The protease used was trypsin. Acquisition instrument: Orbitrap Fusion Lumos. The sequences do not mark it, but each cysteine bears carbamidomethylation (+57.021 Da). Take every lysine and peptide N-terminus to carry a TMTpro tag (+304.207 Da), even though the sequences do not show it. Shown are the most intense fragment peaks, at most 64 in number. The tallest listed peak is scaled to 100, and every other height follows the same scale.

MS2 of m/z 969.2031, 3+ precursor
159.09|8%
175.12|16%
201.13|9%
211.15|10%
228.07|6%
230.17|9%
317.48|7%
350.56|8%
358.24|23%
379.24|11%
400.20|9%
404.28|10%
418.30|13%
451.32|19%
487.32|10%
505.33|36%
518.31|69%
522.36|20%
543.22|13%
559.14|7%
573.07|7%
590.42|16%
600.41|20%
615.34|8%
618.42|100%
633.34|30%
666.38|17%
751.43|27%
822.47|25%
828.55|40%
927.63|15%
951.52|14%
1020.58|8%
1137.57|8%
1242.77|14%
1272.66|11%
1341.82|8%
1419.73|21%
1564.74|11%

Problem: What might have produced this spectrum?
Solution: LSIPLVSLDVPSGWDAEAGGDAK
Match confidence: confident, 99%
Could also be: none in contention

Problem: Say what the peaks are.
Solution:
159.09 → W immonium
201.13 → int SI
211.15 → int IP
418.30 → b1
451.32 → y1
487.32 → b2-H2O
505.33 → b2
522.36 → y2
543.22 → int PSGWD
590.42 → a3
600.41 → b3-H2O
618.42 → b3
751.43 → y5
822.47 → y6
828.55 → b5
927.63 → b6
951.52 → y7
1137.57 → y9
1242.77 → b9
1341.82 → b10
1564.74 → y13

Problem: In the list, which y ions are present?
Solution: y1, y2, y5, y6, y7, y9 and y13.

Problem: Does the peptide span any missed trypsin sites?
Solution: Zero.

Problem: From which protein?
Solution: YjeF N-terminal domain-containing protein 3 (Yjefn3, F6W8I0), residues 172 to 194.

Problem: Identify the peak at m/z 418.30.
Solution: Identity of m/z 418.30: b1 - the first residue (L), charge 1+.